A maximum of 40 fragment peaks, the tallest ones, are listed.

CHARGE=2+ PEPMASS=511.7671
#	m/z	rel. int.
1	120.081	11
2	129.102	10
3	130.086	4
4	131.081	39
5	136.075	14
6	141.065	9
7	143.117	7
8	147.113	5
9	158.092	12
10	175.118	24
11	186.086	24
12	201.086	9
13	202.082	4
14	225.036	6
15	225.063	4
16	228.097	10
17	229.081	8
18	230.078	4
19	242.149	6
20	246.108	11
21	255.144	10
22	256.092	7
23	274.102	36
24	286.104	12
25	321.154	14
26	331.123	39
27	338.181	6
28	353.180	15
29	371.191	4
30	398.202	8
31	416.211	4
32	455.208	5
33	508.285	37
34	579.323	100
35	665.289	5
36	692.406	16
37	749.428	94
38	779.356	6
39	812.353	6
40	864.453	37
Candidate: (+57.02)-TDGIAGLYR, 85%
Molecular formula: C44H71N13O15; Theoretical neutral mass: 1021.5193 Da; Mass error: +0.4 ppm; Matched intensity: 72%; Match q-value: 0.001; Source protein: ADP,ATP carrier protein 1, mitochondrial (AAC1, P31167); Protein positions: 242-250; Species: Arabidopsis thaliana
Fragment assignments: 131.081: a1, 136.075: immonium Y, 158.092: y1-NH3, 175.118: y1, 242.149: int. GIA, 246.108: a2, 256.092: b2-H2O, 274.102: b2, 321.154: y2-NH3, 331.123: b3, 338.181: y2, 508.285: y4, 579.323: y5, 692.406: y6, 749.428: y7, 864.453: y8

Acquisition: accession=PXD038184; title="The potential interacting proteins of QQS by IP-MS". Sample origin: Arabidopsis thaliana. Recorded for this sample: material: anthers; time: flower stage 12-15; extract: immunoprecipitate. Proteolysis was carried out with trypsin. Spectra were recorded on LTQ using HCD fragmentation.